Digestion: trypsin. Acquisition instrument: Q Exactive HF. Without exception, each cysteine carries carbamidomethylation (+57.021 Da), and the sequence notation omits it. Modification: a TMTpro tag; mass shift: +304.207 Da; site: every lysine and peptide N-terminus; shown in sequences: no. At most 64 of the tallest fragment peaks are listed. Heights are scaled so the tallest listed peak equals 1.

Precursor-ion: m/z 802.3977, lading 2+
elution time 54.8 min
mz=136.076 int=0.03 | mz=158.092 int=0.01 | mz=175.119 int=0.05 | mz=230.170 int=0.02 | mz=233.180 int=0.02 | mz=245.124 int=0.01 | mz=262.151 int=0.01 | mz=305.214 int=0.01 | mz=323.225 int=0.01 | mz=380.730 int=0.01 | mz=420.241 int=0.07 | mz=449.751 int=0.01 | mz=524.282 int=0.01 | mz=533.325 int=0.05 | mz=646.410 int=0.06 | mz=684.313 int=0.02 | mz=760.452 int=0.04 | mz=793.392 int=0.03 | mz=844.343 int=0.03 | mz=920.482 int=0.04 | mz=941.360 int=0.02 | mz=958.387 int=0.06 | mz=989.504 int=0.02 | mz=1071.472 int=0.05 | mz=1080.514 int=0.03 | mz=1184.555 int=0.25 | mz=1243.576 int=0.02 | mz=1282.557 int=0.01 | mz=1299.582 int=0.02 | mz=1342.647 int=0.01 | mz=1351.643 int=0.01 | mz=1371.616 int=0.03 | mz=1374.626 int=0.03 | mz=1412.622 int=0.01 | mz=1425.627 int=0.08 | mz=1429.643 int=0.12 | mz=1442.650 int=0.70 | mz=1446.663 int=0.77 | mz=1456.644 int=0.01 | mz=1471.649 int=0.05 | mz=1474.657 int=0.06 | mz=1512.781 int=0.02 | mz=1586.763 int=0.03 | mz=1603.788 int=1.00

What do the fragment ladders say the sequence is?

Neutral mass 1602.781 Da (precursor m/z 802.3977, 2+).

Start at 19.018 (water plus a proton) and follow the y series from the C-terminus:
y1 175.119: +156.101 = R
y2 262.151: +87.032 = S
y4 524.282: +262.131 = perhaps V + Y (order unknown)
y5 684.313: +160.031 = C(+57.02)
y6 844.343: +160.030 = C(+57.02)
y7 958.387: +114.044 = N
y8 1071.472: +113.085 = L/I
y9 1184.555: +113.083 = L/I
Remainder from the last y ion to MH+: 419.23 = D with the terminal +304.21

Series: b; read from: N-terminus; start: a proton (1.007):
b1 420.241: +419.234 = D with the terminal +304.21
b2 533.325: +113.084 = L/I
b3 646.410: +113.085 = L/I
b4 760.452: +114.042 = N
b5 920.482: +160.030 = C(+57.02)
b6 1080.514: +160.032 = C(+57.02)
b7 1243.576: +163.062 = Y
b8 1342.647: +99.071 = V
(MH+ - H2O) less the final b ion: 243.13 = perhaps R + S (order unknown)

DLINCCYVSR matches; calculated mass 1602.782 Da. Telling L from I takes more than these masses.

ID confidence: near certain
Fragment assignments:
136.076	Imm-Y
158.092	y1-17
175.119	y1
245.124	y2-17
262.151	y2
305.214	cleaved tag
420.241	b1
524.282	y4
533.325	b2
646.410	b3
684.313	y5
760.452	b4
793.392	p-18^2+
844.343	y6
920.482	b5
941.360	y7-17
958.387	y7
1071.472	y8
1080.514	b6
1184.555	y9
1243.576	b7
1342.647	b8
1603.788	p